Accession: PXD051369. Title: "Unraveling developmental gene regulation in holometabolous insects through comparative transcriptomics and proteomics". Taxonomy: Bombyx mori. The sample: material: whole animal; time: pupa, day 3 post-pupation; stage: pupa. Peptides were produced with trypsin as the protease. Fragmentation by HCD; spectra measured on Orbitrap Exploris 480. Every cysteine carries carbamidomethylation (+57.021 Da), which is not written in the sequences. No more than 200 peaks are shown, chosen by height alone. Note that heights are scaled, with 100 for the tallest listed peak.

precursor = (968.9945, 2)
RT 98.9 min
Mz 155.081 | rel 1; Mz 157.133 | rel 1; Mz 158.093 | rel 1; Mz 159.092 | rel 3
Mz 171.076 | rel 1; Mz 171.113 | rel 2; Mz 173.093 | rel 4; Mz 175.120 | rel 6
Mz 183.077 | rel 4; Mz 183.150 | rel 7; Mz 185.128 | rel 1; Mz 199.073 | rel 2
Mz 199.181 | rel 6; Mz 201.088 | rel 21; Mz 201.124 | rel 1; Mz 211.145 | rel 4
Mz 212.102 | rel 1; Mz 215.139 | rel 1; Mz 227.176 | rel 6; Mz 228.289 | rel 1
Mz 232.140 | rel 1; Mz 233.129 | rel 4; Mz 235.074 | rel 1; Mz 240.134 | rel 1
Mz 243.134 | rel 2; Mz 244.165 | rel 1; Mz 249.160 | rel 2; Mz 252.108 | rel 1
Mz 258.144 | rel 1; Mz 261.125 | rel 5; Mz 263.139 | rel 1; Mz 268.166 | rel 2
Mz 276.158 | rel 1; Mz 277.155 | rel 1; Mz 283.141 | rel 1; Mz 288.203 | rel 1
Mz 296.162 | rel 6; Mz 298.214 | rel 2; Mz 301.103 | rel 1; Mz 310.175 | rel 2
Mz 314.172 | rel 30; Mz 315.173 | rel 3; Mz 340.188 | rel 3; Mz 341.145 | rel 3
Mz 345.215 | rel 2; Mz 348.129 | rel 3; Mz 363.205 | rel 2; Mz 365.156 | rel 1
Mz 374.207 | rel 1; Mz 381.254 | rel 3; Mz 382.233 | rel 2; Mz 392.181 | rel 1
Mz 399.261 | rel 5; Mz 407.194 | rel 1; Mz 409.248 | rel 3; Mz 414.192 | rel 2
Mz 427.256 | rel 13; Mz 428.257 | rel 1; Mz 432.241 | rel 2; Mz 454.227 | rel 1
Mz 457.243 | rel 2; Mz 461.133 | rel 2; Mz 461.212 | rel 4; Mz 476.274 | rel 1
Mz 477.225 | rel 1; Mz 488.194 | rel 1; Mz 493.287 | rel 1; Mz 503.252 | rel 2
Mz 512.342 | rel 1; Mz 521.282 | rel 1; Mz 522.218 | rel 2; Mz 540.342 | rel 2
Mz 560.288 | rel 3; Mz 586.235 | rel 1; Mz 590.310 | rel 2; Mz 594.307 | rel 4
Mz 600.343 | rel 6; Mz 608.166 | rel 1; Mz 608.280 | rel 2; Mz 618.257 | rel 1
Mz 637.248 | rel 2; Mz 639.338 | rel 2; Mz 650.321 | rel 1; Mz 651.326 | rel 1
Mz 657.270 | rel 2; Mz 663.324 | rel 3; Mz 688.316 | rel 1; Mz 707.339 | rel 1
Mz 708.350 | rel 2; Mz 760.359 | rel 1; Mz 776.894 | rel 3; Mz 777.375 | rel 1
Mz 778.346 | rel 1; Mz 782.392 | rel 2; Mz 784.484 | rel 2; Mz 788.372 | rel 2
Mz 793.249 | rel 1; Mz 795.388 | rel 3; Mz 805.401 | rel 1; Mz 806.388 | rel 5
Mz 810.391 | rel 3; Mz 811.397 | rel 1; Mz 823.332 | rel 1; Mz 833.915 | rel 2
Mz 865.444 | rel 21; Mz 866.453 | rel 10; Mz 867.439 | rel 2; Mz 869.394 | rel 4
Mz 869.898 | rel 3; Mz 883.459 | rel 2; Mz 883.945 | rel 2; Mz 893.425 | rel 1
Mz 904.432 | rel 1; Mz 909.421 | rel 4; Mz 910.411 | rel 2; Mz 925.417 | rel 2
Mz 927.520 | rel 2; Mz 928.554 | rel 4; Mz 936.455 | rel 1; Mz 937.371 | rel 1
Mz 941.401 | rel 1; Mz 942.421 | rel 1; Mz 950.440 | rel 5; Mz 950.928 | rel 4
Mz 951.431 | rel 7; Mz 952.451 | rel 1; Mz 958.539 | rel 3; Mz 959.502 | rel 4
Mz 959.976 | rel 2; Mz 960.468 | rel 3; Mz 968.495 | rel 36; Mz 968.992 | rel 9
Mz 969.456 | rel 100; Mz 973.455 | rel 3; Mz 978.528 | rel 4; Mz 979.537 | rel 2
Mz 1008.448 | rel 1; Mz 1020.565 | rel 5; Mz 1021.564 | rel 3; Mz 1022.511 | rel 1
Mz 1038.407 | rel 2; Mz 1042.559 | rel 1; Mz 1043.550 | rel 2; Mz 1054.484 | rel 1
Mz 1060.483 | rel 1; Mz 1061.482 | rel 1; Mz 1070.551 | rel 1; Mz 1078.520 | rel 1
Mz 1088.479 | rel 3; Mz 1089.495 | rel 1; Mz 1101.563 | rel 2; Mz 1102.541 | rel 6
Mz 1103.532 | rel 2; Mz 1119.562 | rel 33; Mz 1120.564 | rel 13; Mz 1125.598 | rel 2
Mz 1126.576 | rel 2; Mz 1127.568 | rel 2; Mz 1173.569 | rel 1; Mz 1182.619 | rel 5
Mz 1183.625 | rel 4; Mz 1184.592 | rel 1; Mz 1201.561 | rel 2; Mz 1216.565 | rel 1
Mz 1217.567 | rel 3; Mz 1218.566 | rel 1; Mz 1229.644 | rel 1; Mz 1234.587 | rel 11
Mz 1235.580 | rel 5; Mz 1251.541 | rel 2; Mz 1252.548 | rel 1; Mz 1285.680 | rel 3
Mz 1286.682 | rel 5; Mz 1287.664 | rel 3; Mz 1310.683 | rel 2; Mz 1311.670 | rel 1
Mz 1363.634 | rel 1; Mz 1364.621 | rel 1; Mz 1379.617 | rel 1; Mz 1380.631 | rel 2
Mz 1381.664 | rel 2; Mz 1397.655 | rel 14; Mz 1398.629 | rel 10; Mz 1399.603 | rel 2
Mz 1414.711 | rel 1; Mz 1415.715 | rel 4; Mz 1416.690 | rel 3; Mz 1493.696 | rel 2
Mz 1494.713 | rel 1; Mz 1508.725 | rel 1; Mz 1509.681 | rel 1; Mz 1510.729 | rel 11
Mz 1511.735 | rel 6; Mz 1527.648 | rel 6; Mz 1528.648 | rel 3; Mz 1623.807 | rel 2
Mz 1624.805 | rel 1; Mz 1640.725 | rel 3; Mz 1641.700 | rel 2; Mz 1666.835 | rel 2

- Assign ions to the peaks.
  310.175 y2 +YK, 457.243 y3 +F, 594.307 y4 +H, 708.350 y5 +N, 795.388 y6 +S, 909.421 y7 +N, 1022.511 y8 +L, 1119.562 y9 +P, 560.288 y9²⁺, 1234.587 y10 +D, 1397.655 y11 +Y, 1510.729 y12 +L, 1623.807 y13 +I, 201.088 b2 +EA, 314.172 b3 +L, 427.256 b4 +I, 540.342 b5 +L, 1229.644 b11, 777.375 y6-H2O, 778.346 y6-NH3, 503.252 y8-NH3²⁺, 1101.563 y9-H2O, 1102.541 y9-NH3, 1216.565 y10-H2O, 1217.567 y10-NH3, 1380.631 y11-NH3, 1493.696 y12-NH3, 183.077 b2-H2O, 296.162 b3-H2O, 409.248 b4-H2O, 1125.598 b10-NH3, 805.401 b14-H2O²⁺, 173.093 a2, 399.261 a4, 512.342 a5, 959.976 parent-H2O²⁺, 960.468 parent-NH3²⁺, 968.992 parent²⁺, 157.133 int AL-CO, 183.150 int PL-CO, 185.128 int AL, 199.181 int LI-CO, 211.145 int PL, 227.176 int LI, 249.160 int LY-CO, 252.108 int NH, 277.155 int LY, 298.214 int ALI, 392.181 int LYD, 663.324 int PLNSNH, 315.173 b3+i, 428.257 b4+i, 1120.564 y9+i, 1218.566 y10-NH3+i, 1511.735 y12+i, 1624.805 y13+i

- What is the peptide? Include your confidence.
  1. EALILYDPLNSNHFYK	0.99
Likely also present: AVVGGHEGWDGSPLWVIR [z=2] - 171.113 b2, 175.120 y1, 288.203 y2, 521.282 b6, 893.425 b9, 1285.680 y11, 1414.711 y12